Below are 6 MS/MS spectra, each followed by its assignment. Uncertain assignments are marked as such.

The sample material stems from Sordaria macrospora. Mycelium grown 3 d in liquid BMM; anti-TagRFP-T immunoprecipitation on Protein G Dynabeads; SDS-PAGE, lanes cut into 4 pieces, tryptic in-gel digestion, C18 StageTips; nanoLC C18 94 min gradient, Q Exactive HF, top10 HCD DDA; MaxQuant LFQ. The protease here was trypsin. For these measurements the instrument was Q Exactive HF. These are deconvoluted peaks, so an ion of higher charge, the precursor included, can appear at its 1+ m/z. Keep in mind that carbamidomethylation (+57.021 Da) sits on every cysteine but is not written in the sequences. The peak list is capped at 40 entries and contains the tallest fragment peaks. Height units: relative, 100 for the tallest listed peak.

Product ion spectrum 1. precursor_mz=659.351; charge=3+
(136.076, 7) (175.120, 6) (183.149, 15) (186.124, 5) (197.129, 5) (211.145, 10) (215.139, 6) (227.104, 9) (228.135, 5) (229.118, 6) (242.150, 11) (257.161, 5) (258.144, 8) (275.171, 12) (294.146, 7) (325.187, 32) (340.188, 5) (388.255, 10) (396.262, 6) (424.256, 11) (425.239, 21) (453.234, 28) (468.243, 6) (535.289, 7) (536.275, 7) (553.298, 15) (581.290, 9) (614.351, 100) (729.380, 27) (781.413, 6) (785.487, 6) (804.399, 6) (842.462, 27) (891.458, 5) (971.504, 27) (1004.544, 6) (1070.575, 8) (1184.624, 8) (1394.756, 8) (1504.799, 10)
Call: unassigned

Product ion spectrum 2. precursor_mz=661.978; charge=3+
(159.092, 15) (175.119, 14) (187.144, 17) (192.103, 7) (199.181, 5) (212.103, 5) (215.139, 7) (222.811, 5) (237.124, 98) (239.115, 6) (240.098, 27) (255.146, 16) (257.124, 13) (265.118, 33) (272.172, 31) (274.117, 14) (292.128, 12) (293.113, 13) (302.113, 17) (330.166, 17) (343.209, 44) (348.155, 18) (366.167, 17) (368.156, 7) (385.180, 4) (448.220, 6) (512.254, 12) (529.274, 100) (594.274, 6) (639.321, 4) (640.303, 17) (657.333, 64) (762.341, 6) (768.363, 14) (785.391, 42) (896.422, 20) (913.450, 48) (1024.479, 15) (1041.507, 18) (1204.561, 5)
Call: no confident match

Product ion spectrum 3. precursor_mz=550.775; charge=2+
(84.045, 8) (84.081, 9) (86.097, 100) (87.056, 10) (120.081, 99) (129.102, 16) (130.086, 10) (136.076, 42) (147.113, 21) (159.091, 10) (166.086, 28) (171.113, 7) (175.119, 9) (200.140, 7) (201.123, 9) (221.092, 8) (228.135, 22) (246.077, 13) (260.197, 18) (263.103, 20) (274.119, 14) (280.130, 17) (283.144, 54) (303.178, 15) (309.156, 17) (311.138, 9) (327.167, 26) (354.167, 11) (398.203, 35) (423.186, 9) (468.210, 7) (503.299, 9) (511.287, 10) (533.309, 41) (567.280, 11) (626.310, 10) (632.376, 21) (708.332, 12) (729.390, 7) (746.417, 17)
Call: FYQESWLK, 0.65
Identified fragments:
ion	m/z
imm. E-H2O	84.05
imm. K-NH3	84.08
imm. L/I	86.10
imm. F	120.08
y(1)-H2O	129.10
y(1)-NH3	130.09
imm. Y	136.08
y(1)	147.11
imm. W	159.09
y(2)	260.20
int(SW)	274.12
a(2)	283.14
b(2)	311.14
y(4)	533.31

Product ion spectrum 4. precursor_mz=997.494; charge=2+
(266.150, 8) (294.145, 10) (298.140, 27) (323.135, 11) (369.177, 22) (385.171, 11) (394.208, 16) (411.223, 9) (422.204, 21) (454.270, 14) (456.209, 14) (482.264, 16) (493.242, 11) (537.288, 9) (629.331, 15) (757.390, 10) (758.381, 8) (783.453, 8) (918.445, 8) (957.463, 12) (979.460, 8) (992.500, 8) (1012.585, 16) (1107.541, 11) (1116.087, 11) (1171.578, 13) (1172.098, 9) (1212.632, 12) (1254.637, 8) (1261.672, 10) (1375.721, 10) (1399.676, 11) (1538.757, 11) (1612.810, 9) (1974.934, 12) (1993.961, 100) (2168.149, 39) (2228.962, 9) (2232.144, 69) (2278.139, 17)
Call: unknown

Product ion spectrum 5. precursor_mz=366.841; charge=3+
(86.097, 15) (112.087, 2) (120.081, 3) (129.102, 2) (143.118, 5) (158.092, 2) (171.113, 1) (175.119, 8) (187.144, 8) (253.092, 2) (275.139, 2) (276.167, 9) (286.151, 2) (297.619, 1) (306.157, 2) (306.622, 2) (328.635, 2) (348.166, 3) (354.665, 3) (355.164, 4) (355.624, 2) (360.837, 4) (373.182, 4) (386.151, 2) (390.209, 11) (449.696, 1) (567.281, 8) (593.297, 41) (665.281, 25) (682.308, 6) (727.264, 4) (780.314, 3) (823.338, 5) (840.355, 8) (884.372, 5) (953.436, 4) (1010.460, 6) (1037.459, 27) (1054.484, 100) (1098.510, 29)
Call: unassigned

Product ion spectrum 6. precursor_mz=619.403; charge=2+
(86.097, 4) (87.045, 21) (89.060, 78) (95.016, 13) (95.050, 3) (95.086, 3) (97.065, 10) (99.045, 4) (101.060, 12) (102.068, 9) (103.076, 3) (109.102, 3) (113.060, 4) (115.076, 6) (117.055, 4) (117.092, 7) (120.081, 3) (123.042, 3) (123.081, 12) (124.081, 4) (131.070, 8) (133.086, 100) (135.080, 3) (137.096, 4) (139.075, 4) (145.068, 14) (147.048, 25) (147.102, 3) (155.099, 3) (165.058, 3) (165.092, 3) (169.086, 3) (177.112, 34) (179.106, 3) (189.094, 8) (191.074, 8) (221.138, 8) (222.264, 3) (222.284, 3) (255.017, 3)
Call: no confident match